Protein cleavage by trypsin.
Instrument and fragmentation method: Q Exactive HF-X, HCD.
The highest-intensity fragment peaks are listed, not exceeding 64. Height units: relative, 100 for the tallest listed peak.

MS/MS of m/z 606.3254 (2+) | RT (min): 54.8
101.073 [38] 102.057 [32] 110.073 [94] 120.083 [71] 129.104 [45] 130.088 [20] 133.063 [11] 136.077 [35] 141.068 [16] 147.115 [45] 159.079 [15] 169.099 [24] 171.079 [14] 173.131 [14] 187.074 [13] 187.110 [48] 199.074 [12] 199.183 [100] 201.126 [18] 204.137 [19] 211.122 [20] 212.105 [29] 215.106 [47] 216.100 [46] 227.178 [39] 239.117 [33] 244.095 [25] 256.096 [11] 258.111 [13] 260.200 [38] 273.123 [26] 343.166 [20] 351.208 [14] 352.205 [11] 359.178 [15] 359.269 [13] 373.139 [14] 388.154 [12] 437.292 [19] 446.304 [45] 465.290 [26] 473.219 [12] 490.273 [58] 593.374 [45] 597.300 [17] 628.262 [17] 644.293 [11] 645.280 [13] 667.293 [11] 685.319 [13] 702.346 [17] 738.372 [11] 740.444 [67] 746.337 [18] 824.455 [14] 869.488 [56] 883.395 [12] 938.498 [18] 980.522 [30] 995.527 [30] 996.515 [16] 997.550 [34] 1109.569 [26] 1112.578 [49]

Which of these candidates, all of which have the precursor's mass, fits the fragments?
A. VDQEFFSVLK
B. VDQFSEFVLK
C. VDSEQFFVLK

A, which is VDQEFFSVLK. Counting the matched b and y ions gives 11 for A, 8 for B and 6 for C.

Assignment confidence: 99%
Matched peaks: 147.115 = y1, 260.200 = y2, 359.269 = y3, 446.304 = y4, 593.374 = y5, 740.444 = y6, 869.488 = y7, 997.550 = y8, 1112.578 = y9, 215.106 = b2, 343.166 = b3, 129.104 = y1-H2O, 130.088 = y1-NH3, 980.522 = y8-NH3, 490.273 = y8-H2O^2+, 187.110 = a2, 373.139 = int(DQE), 101.073 = imm Q, 102.057 = imm E, 120.083 = imm F